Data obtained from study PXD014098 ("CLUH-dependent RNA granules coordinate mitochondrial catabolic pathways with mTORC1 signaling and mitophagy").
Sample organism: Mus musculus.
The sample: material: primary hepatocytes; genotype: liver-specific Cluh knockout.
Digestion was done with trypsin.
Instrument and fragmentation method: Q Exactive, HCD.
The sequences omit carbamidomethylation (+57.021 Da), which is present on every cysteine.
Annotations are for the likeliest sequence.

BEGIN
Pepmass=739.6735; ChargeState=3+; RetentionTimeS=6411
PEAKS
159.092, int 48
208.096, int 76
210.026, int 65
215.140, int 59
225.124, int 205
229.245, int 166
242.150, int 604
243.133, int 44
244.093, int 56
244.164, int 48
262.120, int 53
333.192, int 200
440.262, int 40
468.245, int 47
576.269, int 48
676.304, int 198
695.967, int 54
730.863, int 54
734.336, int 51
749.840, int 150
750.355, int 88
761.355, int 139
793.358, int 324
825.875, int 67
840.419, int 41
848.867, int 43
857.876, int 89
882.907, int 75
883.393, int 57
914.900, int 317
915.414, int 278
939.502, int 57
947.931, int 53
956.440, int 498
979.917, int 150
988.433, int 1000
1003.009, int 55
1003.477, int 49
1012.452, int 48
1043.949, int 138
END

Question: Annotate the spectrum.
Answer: 159.092 (W immonium) | 225.124 (b2-NH3) | 242.150 (b2) | 244.093 (NE internal) | 262.120 (FN internal) | 333.192 (y2) | 676.304 (y11++) | 749.840 (y12++) | 761.355 (y13-CH4SO++) | 793.358 (y13++) | 825.875 (y14-CH4SO++) | 848.867 (y14-H2O++) | 857.876 (y14++) | 914.900 (y15++) | 956.440 (y16-CH4SO++) | 979.917 (y16-NH3++) | 988.433 (y16++) | 1043.949 (y17-NH3++)

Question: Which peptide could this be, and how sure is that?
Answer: IQFNESFAEM[Oxidation]NRGTNEWK - 0.99

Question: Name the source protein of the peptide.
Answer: Cytochrome c oxidase subunit 4 isoform 1, mitochondrial (Cox4i1, P19783), residues 84 to 101.

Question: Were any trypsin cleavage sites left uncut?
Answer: 1: after R12.

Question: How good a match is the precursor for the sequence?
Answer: Referenced to the computed m/z of 739.6725, the error is +1.4 ppm.

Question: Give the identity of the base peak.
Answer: m/z 988.433 = y16++; the last 16 residues (FNESFAEMNRGTNEWK), charge 2+.